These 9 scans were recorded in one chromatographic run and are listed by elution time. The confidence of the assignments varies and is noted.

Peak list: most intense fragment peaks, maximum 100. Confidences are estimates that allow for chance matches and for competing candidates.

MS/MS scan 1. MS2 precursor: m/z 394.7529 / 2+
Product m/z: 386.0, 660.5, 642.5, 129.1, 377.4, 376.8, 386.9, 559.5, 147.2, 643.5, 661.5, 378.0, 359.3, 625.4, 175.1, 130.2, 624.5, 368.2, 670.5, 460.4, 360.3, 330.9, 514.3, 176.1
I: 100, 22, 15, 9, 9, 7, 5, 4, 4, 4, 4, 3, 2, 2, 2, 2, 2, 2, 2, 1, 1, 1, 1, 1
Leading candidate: no reliable match

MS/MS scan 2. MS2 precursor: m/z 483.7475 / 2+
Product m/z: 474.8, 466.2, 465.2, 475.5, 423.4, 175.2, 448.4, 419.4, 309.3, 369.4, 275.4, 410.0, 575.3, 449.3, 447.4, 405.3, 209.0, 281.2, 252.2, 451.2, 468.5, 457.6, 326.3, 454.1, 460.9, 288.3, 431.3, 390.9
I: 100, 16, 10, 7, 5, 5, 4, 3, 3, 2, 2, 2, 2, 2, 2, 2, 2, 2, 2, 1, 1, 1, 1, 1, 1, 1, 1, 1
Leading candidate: EGYNEVKK - near certain, 99%
Modified residues: none
Error: -1.4 ppm
Cleavages seen: 3 of 7
Assignments:
  275.4 y(2)
  309.3 y(5) 2+
  419.4 y(7) 2+
  575.3 b(5)-H2O
  474.8 precursor-H2O 2+

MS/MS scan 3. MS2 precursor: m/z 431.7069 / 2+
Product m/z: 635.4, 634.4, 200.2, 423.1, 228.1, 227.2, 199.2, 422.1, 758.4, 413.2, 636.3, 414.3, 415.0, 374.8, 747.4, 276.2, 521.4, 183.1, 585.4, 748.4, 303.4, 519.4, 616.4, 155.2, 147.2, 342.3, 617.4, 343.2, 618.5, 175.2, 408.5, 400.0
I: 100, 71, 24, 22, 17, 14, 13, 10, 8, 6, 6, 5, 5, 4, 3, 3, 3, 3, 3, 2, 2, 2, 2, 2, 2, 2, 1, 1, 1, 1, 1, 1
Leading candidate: NINENMK - near certain, 99%
Modified residues: none
Error: -2.6 ppm
Cleavages seen: 5 of 6
From protein: Ribosome-binding factor A (rbfA, A0AB38UAG2)
Protein's organism: Bacteroides thetaiotaomicron
Assignments:
  147.2 y(1)
  521.4 y(4)
  635.4 y(5)
  374.8 y(6) 2+
  228.1 b(2)
  585.4 b(5)
  200.2 a(2)
  636.3 y(5) M+1

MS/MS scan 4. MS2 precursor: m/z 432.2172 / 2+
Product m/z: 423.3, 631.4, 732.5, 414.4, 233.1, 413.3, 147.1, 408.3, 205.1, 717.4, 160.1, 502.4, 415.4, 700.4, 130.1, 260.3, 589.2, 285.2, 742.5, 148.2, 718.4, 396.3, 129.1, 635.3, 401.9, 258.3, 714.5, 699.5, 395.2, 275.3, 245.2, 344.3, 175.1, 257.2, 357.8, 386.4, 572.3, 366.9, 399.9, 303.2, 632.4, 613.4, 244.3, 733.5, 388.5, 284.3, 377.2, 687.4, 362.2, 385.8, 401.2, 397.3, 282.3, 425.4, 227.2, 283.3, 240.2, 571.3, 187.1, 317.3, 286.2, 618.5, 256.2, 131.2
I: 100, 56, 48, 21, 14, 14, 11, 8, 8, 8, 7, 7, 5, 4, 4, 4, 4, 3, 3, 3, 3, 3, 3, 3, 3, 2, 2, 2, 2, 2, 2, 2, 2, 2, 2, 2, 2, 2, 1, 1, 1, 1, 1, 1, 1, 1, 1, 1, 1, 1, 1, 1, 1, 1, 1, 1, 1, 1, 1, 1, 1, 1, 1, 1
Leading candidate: MTENLQK - near certain, 99%
Modified residues: none
Error: -2.3 ppm
Cleavages seen: 5 of 6
From protein: Ferritin (DW011_06335, A0A0P0ESW6)
Protein's organism: Bacteroides thetaiotaomicron
Assignments:
  147.1 y(1)
  275.3 y(2)
  502.4 y(4)
  631.4 y(5)
  732.5 y(6)
  233.1 b(2)
  589.2 b(5)
  717.4 b(6)
  129.1 y(1)-H2O
  130.1 y(1)-NH3
  258.3 y(2)-NH3
  714.5 y(6)-H2O
  699.5 b(6)-H2O
  700.4 b(6)-NH3
  205.1 a(2)
  423.3 precursor-H2O 2+
  632.4 y(5) M+1
  718.4 b(6) M+1
  733.5 y(6) M+1

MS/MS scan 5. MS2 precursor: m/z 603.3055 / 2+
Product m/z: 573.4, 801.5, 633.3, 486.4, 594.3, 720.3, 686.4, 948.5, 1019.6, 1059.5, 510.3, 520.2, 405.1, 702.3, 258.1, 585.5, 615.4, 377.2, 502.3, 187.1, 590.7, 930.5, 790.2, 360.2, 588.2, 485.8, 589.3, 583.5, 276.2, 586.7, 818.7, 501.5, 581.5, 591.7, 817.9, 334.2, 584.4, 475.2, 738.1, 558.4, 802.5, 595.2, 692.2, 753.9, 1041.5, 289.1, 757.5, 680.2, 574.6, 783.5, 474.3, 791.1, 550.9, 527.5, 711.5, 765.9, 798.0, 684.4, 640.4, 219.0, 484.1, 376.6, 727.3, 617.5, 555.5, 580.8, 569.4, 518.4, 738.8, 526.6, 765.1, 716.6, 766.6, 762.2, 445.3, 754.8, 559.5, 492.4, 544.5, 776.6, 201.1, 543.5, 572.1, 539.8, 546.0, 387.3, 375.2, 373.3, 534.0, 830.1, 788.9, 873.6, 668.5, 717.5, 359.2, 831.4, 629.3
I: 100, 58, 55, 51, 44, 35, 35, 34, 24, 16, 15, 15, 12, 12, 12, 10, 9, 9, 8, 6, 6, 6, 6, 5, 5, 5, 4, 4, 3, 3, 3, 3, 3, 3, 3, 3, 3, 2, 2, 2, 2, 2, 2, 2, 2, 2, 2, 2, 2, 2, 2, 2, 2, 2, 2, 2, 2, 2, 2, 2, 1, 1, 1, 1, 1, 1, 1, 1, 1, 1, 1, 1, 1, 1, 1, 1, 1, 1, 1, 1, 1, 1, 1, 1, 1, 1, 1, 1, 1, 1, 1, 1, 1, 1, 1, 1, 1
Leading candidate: GEAFDLSPLEK - near certain, 99%
Modified residues: none
Error: -0.9 ppm
Cleavages seen: 8 of 10
Assignments:
  276.2 y(2)
  486.4 y(4)
  573.4 y(5)
  686.4 y(6)
  801.5 y(7)
  948.5 y(8)
  1019.6 y(9)
  510.3 y(9) 2+
  187.1 b(2)
  258.1 b(3)
  405.1 b(4)
  520.2 b(5)
  633.3 b(6)
  720.3 b(7)
  1059.5 b(10)
  502.3 b(5)-H2O
  615.4 b(6)-H2O
  702.3 b(7)-H2O
  1041.5 b(10)-H2O
  377.2 a(4)
  594.3 precursor-H2O 2+
  574.6 y(5) M+1
  802.5 y(7) M+1

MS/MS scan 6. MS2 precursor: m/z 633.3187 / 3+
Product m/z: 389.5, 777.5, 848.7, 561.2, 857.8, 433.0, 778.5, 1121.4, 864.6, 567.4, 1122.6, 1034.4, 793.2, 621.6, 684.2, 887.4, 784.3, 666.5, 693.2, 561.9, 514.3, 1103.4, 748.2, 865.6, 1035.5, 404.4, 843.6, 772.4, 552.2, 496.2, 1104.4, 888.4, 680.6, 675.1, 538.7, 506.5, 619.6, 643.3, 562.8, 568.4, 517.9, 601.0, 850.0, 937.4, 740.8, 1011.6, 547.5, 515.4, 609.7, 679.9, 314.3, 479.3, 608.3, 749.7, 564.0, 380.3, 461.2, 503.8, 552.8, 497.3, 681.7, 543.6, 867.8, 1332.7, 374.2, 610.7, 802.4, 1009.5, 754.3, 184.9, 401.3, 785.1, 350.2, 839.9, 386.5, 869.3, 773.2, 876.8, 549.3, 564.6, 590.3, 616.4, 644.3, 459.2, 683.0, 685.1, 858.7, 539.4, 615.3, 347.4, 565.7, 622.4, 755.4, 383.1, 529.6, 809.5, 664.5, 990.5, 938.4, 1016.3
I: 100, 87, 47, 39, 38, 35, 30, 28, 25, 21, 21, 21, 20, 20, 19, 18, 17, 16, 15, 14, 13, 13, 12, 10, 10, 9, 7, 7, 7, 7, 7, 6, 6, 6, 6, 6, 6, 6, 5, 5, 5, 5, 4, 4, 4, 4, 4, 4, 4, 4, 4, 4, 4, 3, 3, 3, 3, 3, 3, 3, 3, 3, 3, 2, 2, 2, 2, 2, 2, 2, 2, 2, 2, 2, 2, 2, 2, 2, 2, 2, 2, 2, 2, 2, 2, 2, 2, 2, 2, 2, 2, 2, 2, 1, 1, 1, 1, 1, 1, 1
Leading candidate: ALESLEEDFSPLYGSLK - near certain, 99%
Modified residues: none
Error: -0.7 ppm
Cleavages seen: 12 of 16
Assignments:
  404.4 y(4)
  567.4 y(5)
  680.6 y(6)
  777.5 y(7)
  389.5 y(7) 2+
  864.6 y(8)
  433.0 y(8) 2+
  1011.6 y(9)
  506.5 y(9) 2+
  693.2 y(12) 2+
  793.2 y(14) 2+
  857.8 y(15) 2+
  314.3 b(3)
  401.3 b(4)
  514.3 b(5)
  643.3 b(6)
  772.4 b(7)
  887.4 b(8)
  1034.4 b(9)
  517.9 b(9) 2+
  1121.4 b(10)
  561.2 b(10) 2+
  666.5 b(12) 2+
  748.2 b(13) 2+
  754.3 b(7)-H2O
  1103.4 b(10)-H2O
  684.2 y(12)-H2O 2+ or y(12)-NH3 2+
  784.3 y(14)-H2O 2+ or y(14)-NH3 2+
  515.4 b(5) M+1
  568.4 y(5) M+1
  644.3 b(6) M+1
  681.7 y(6) M+1
  773.2 b(7) M+1
  778.5 y(7) M+1
  865.6 y(8) M+1
  888.4 b(8) M+1
  1035.5 b(9) M+1
  1104.4 b(10)-H2O M+1
  1122.6 b(10) M+1

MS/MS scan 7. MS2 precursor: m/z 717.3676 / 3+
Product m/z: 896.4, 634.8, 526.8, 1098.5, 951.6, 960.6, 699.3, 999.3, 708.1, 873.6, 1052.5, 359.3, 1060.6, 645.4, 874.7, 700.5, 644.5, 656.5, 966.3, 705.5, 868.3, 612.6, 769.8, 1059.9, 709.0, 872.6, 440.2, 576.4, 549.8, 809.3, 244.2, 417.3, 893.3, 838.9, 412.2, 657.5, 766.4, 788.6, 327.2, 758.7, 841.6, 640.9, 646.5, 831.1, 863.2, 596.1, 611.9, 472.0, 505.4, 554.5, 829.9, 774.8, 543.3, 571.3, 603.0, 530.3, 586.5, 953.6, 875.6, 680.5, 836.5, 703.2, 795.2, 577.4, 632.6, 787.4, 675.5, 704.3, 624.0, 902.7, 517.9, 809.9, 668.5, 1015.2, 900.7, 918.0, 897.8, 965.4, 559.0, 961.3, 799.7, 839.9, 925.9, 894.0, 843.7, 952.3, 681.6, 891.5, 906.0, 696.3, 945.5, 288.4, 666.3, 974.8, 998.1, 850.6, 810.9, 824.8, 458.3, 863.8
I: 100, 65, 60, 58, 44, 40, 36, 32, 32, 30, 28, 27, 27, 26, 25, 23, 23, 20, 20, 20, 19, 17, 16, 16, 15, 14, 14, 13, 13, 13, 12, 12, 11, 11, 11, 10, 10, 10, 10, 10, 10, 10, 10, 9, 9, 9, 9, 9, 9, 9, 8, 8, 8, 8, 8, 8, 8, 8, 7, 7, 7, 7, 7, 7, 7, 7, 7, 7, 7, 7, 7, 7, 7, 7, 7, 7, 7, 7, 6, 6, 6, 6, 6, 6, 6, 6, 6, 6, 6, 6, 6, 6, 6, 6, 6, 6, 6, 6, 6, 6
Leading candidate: VMPYFDFVVPTELPGVDPK - near certain, 99%
Modified residues: none
Error: +0.2 ppm
Cleavages seen: 8 of 18
From protein: Phosphoenolpyruvate carboxykinase (ATP) (pckA, Q8A414)
Protein's organism: Bacteroides thetaiotaomicron
Assignments:
  244.2 y(2)
  359.3 y(3)
  458.3 y(4)
  1052.5 y(10)
  526.8 y(10) 2+
  576.4 y(11) 2+
  699.3 y(13) 2+
  960.6 y(17) 2+
  999.3 b(8)
  1098.5 b(9)
  549.8 b(9) 2+
  769.8 b(13) 2+
  896.4 b(16) 2+
  440.2 y(4)-H2O
  836.5 y(8)-H2O
  951.6 y(17)-H2O 2+

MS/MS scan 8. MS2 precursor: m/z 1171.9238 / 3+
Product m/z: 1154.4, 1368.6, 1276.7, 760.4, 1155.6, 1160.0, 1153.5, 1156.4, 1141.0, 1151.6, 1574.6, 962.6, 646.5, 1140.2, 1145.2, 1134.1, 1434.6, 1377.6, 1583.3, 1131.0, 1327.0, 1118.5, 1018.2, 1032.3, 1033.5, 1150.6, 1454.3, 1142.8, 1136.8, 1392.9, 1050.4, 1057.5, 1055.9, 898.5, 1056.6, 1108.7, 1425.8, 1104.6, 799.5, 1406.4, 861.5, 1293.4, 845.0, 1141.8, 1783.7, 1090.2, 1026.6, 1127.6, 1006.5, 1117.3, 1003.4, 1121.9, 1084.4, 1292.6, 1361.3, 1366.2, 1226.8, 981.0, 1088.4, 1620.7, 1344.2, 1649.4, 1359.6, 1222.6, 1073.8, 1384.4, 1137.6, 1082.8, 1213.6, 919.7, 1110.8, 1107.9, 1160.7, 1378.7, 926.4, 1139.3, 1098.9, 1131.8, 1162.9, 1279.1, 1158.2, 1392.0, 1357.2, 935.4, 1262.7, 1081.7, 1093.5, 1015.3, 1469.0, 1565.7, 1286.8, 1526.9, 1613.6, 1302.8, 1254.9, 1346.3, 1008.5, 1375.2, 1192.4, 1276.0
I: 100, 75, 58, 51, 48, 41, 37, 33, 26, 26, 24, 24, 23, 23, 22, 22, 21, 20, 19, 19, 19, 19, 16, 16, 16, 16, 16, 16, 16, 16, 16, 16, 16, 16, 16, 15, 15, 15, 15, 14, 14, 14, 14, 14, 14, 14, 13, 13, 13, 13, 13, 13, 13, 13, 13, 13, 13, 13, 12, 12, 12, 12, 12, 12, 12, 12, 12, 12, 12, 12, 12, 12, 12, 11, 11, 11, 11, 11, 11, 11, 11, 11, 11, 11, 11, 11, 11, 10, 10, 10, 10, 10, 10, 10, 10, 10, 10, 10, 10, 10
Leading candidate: FFIDTANLEQIQEAYDLGVLDGVTTNPSLMAK - very likely, 90%
Modified residues: none
Error: +3.1 ppm
Cleavages seen: 11 of 31
From protein: Probable transaldolase (tal, Q8A767)
Protein's organism: Bacteroides thetaiotaomicron
Assignments:
  646.5 y(6)
  760.4 y(7)
  861.5 y(8)
  962.6 y(9)
  1118.5 y(11)
  1292.6 b(11)
  1620.7 b(14)
  1783.7 b(15)
  1006.5 b(17) 2+
  1276.7 b(23) 2+
  1434.6 b(26) 2+
  1526.9 b(28) 2+
  1583.3 b(29) 2+
  1368.6 b(25)-H2O 2+

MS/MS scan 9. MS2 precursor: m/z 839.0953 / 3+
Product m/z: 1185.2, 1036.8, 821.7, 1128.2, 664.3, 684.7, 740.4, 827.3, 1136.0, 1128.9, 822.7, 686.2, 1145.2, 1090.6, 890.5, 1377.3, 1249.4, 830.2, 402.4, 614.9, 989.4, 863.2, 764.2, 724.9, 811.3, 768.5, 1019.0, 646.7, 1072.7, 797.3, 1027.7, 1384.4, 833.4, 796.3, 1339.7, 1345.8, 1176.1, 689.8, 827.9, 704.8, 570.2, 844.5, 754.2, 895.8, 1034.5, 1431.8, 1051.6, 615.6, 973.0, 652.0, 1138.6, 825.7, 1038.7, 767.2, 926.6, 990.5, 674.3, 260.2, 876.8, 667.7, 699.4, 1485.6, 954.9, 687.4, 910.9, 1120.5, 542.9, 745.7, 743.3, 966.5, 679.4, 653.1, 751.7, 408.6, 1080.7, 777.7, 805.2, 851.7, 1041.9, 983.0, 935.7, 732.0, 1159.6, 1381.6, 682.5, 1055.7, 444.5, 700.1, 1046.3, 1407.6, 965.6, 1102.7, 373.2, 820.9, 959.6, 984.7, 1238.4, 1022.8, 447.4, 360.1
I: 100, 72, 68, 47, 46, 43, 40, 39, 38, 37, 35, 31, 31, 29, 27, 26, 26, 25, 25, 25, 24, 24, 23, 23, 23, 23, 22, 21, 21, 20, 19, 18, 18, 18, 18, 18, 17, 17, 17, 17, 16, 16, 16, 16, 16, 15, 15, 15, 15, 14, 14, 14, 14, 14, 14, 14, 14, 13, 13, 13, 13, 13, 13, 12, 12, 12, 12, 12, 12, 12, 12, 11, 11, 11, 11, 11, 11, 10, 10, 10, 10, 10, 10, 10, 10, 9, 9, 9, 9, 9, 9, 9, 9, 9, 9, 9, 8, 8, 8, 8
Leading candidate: ILGMNITFVTSAETDEEGYALLK - very likely, 90%
Modified residues: none
Error: +3.1 ppm
Cleavages seen: 13 of 22
From protein: Large ribosomal subunit protein uL5 (rplE, Q8A488)
Protein's organism: Bacteroides thetaiotaomicron
Assignments:
  260.2 y(2)
  373.2 y(3)
  664.3 y(6)
  1138.6 y(10)
  1145.2 y(21) 2+
  743.3 b(7)
  890.5 b(8)
  989.4 b(9)
  1090.6 b(10)
  797.3 b(15) 2+
  926.6 b(17) 2+
  954.9 b(18) 2+
  1036.8 b(19) 2+
  1128.2 b(21) 2+
  1185.2 b(22) 2+
  990.5 b(9) M+1

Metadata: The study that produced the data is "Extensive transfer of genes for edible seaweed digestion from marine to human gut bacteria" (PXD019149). Source species: Bacteroides thetaiotaomicron. Bacteroides thetaiotaomicron strain 3731 was grown on seaweed-derived carrageenan or galactose as the sole carbon source, in triplicate. Soluble, secreted and membrane proteomes were enriched and analysed by LC-MS/MS to find proteins used in seaweed polysaccharide degradation. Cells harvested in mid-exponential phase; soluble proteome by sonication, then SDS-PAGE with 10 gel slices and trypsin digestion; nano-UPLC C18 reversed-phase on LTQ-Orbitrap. Experimental condition: strain: 3731. Proteolytic enzyme: trypsin. The spectra come from LTQ Orbitrap Classic, and fragmentation was by CID. Expect fragment mass errors of up to 0.5 m/z.